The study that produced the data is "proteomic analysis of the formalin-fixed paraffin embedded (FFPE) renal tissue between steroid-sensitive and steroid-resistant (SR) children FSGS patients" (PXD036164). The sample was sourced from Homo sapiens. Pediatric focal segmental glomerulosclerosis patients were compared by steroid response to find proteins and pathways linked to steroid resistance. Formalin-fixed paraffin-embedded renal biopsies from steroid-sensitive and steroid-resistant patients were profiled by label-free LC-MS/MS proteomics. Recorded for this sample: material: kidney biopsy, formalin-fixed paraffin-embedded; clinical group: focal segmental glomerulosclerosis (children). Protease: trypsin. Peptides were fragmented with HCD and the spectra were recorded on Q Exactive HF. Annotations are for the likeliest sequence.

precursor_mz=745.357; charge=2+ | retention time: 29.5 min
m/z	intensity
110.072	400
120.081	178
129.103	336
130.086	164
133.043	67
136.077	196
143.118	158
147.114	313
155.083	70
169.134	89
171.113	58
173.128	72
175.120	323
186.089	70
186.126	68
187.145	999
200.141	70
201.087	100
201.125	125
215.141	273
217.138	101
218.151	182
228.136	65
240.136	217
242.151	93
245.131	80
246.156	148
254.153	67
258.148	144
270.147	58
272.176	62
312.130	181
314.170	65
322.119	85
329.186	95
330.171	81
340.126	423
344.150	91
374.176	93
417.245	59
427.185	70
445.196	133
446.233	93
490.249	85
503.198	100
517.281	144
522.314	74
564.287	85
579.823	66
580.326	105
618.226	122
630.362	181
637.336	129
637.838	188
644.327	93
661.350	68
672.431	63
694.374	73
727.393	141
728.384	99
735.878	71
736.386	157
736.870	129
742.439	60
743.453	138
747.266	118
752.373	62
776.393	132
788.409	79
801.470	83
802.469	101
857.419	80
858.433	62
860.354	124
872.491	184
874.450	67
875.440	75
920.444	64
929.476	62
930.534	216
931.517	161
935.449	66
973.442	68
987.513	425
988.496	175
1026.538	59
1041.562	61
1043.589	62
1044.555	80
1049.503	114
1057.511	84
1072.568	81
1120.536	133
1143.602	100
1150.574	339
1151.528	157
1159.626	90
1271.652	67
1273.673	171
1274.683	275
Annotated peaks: 175.120 -> y1 +R; 246.156 -> y2 +A; 446.233 -> y4 +AE; 517.281 -> y5 +A; 630.362 -> y6 +L; 743.453 -> y7 +L; 872.491 -> y8 +E; 987.513 -> y9 +D; 1150.574 -> y10 +Y; 644.327 -> y11^2 +H; 340.126 -> b3 +(+27.99)-SSH; 503.198 -> b4 +Y; 618.226 -> b5 +D; 747.266 -> b6 +E; 860.354 -> b7 +L; 973.442 -> b8 +L; 322.119 -> b3-H2O; 312.130 -> a3; 110.072 -> Imm-H; 136.077 -> Imm-Y
Assignment: (+27.99)-SSHYDELLAAEAR (prob. 0.75); else S(+27.99)SHYDELLAAEAR (prob. 0.05); else SS(+27.99)HYDELLAAEAR (prob. 0.05)
The doubt is over which residue is modified.
Protein match: Staphylococcal nuclease domain-containing protein 1 (SND1, Q7KZF4); Position in protein: 473-485; Observed mass: 1488.699 Da